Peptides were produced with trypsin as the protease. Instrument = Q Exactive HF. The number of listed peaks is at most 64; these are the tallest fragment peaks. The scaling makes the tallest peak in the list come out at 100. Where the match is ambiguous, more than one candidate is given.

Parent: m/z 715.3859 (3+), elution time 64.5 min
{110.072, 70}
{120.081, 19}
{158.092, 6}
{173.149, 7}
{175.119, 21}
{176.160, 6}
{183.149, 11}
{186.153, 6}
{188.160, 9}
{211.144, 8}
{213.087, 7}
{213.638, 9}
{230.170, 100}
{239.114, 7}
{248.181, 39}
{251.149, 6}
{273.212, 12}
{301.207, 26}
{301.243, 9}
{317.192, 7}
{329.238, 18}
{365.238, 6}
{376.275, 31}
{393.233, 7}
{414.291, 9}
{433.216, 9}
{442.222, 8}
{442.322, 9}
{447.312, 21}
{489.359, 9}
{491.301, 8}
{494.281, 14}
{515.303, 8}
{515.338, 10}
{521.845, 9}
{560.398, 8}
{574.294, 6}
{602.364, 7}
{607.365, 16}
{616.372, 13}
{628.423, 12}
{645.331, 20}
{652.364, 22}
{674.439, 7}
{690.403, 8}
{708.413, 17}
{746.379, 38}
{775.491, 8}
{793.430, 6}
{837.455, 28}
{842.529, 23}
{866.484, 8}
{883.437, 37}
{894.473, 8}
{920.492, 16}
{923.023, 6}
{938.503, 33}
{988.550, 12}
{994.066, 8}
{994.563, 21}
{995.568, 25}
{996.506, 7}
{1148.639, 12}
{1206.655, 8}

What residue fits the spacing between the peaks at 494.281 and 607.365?
With a residue mass of 113.084, leucine or isoleucine (L/I) matches the gap of 113.084.

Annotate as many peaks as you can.
175.119: y1; 317.192: y3; 574.294: y5; 645.331: y6; 746.379: y7; 883.437: y8; 442.222: y8 2+; 1206.655: y11; 393.233: b1; 494.281: b2; 607.365: b3; 708.413: b4; 837.455: b5; 938.503: b6; 1148.639: b8; 158.092: y1-NH3; 433.216: y8-H2O 2+; 690.403: b4-H2O; 920.492: b6-H2O; 365.238: a1; 110.072: immonium H; 230.170: tag ion

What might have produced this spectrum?
(tmt)-YTLTETPLLHTAQEAAR
Posterior probability: 0.99
Competing matches: none

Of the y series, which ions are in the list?
y1, y3, y5, y6, y7, y8 and y11.

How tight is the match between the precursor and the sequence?
Calculated m/z 715.3898 implies an error of -5.5 ppm.

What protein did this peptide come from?
Nebulin (NEB, F6U1P4), residues 5401 to 5417.